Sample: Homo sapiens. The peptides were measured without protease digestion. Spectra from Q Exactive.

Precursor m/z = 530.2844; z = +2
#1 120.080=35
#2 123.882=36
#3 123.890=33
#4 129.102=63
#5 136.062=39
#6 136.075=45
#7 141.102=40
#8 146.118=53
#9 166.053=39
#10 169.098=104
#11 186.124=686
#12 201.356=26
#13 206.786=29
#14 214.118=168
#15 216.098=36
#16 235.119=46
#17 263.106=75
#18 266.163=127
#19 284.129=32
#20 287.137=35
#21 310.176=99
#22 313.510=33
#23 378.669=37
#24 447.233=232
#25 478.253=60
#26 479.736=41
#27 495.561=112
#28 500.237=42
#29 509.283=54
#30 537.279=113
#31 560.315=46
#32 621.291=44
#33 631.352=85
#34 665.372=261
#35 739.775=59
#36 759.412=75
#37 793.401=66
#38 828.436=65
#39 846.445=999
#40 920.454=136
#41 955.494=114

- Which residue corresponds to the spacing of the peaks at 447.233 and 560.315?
  Gap: 113.082 | Match: leucine or isoleucine (L/I) | Residue mass: 113.084

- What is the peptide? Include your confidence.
  NVSQAIHKY - near certain, 99%

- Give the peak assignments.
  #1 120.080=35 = ?
#2 123.882=36 = ?
#3 123.890=33 = ?
#4 129.102=63 = ?
#5 136.062=39 = ?
#6 136.075=45 = Y immonium
#7 141.102=40 = ?
#8 146.118=53 = ?
#9 166.053=39 = ?
#10 169.098=104 = ?
#11 186.124=686 = a2
#12 201.356=26 = ?
#13 206.786=29 = ?
#14 214.118=168 = b2
#15 216.098=36 = int(SQ)
#16 235.119=46 = ?
#17 263.106=75 = ?
#18 266.163=127 = ?
#19 284.129=32 = ?
#20 287.137=35 = ?
#21 310.176=99 = y2
#22 313.510=33 = ?
#23 378.669=37 = ?
#24 447.233=232 = y3
#25 478.253=60 = ?
#26 479.736=41 = ?
#27 495.561=112 = ?
#28 500.237=42 = b5
#29 509.283=54 = ?
#30 537.279=113 = ?
#31 560.315=46 = y4
#32 621.291=44 = ?
#33 631.352=85 = y5
#34 665.372=261 = ?
#35 739.775=59 = ?
#36 759.412=75 = y6
#37 793.401=66 = ?
#38 828.436=65 = y7-H2O
#39 846.445=999 = y7
#40 920.454=136 = ?
#41 955.494=114 = ?

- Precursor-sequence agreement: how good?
  theoretical_mz=530.2827; error=+3.2 ppm.

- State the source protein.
  DNA polymerase beta (POLB, P06746), residues 28 to 36.

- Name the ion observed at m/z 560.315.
  At m/z 560.315 the ion is y4, which denotes the last 4 residues (IHKY), charge 1+.

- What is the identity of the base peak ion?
  At m/z 846.445: y7, corresponding to the last 7 residues (SQAIHKY), charge 1+.